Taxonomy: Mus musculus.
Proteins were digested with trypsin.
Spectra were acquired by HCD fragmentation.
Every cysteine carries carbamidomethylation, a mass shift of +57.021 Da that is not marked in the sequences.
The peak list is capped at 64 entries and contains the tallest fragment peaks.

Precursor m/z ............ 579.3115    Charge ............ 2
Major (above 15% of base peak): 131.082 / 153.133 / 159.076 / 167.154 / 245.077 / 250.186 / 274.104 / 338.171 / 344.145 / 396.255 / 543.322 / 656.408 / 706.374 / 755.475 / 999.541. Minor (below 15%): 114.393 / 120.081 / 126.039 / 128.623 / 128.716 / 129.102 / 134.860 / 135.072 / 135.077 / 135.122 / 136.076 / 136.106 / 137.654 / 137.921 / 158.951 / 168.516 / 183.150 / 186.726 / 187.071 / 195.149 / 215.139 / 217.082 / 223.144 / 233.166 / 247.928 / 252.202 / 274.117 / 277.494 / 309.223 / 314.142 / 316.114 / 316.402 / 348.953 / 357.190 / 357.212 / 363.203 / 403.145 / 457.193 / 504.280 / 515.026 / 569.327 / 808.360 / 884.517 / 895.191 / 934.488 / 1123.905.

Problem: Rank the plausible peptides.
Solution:
- SADEVLFSGVK[Label:13C(6)] (prob. 99%)

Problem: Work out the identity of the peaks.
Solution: 120.081 immonium F | 131.082 a2 | 135.122 y1-H2O | 136.106 y1-NH3 | 153.133 y1 | 159.076 b2 | 187.071 internal-AD | 217.082 internal-DE-CO | 245.077 internal-DE | 252.202 y2 | 274.104 b3 | 309.223 y3 | 316.114 internal-ADE | 344.145 internal-DEV | 396.255 y4 | 403.145 b4 | 543.322 y5 | 656.408 y6 | 755.475 y7 | 884.517 y8 | 999.541 y9